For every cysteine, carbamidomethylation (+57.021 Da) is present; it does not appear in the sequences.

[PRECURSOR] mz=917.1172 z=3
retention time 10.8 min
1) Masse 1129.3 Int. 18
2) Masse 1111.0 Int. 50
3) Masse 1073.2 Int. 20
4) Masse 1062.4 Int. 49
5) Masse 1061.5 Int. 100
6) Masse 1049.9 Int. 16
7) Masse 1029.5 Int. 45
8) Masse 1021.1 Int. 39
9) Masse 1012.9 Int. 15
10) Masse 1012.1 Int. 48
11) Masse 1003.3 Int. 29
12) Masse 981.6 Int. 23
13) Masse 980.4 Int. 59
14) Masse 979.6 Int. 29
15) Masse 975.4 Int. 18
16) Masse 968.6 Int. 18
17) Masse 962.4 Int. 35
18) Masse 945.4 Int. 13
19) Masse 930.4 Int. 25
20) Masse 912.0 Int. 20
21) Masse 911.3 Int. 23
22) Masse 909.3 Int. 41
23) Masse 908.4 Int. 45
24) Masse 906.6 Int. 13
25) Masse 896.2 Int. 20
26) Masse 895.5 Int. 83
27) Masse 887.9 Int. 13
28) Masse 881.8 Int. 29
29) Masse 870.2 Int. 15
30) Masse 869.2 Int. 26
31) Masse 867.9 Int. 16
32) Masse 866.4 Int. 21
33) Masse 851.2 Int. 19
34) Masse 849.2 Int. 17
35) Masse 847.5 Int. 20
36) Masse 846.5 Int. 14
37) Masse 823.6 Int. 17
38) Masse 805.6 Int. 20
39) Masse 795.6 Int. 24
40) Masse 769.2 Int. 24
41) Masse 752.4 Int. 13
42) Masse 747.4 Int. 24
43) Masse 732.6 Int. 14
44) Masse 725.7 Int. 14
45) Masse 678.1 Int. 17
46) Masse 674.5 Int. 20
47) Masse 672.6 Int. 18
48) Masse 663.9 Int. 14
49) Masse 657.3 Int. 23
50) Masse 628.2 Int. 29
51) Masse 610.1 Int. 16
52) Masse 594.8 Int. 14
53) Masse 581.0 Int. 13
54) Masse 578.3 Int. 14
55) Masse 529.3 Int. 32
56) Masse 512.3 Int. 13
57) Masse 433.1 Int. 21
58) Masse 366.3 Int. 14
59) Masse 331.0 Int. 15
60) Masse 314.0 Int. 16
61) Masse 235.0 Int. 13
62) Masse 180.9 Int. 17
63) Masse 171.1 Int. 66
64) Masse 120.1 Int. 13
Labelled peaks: 805.6 = y13^2, 869.2 = y14^2, 962.4 = y16^2, 1012.1 = y17^2, 1061.5 = y18^2, 1111.0 = y19^2, 851.2 = y22^3, 314.0 = b3, 529.3 = b5, 628.2 = b6, 846.5 = b15^2, 968.6 = b17^2, 171.1 = a2
Candidates, best first:
#1 VVDNTVVVEGKHEEREDGHGM(+15.99)IQR 90%
Calculated monoisotopic mass: 2748.3249 Da
Precursor mass error: +1.8 ppm
Cleavages seen: 10 of 23
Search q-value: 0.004
Organism: Drosophila melanogaster
Precursor neutral mass: 2748.330 Da

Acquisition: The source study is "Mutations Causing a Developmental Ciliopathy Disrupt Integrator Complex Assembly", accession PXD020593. Species listed for the study: Drosophila melanogaster and Homo sapiens. Conditions of this sample: strain: S2. Digestion was done with trypsin. The experiment used Orbitrap Fusion as its mass spectrometer. Low-resolution MS/MS; allow 0.5 m/z on fragment masses.